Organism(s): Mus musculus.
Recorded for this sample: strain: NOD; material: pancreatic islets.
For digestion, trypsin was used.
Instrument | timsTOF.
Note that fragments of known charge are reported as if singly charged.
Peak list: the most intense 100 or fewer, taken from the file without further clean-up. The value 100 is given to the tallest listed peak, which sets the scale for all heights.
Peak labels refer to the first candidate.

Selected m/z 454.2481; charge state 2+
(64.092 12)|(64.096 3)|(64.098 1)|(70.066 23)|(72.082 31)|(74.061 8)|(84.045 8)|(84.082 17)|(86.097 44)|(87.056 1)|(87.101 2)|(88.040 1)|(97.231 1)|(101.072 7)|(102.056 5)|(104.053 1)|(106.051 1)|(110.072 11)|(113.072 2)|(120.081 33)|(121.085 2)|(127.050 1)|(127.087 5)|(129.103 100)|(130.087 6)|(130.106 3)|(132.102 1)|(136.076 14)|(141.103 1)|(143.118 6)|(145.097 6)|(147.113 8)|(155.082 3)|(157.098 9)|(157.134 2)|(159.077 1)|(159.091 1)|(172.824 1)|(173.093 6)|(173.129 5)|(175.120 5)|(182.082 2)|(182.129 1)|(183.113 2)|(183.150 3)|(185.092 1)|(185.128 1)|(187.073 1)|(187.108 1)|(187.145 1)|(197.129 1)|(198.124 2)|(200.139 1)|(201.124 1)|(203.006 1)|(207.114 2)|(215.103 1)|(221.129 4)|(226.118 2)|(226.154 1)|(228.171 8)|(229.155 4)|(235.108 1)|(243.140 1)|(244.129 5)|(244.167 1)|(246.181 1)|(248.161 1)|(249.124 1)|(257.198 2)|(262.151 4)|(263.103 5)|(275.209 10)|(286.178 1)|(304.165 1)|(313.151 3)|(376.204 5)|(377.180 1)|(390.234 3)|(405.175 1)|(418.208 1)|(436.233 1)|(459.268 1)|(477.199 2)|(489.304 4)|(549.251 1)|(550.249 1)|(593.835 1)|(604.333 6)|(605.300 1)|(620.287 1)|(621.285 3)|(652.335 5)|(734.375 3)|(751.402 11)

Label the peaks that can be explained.
129.103 (a2) | 120.081 (immonium F) | 72.082 (immonium V) | 84.082 (immonium K-NH3) | 751.402 (y6) | 275.209 (y2) | 157.098 (b2) | 147.113 (y1) | 130.087 (y1-NH3) | 604.333 (y5) | 263.103 (internal FD) | 244.129 (internal DK) | 376.204 (y6²⁺) | 489.304 (y4) | 130.106 (a2 isotope) | 734.375 (y6-NH3) | 390.234 (y3) | 477.199 (internal FDVD) | 121.085 (immonium F isotope) | 257.198 (y2-H2O) | 235.108 (internal FD-CO) | 88.040 (immonium D) | 187.108 (internal DV-CO) | 215.103 (internal DV) | 304.165 (b3)

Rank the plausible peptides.
GVFDVDKK
How sure: 99%
Lower-ranked matches: none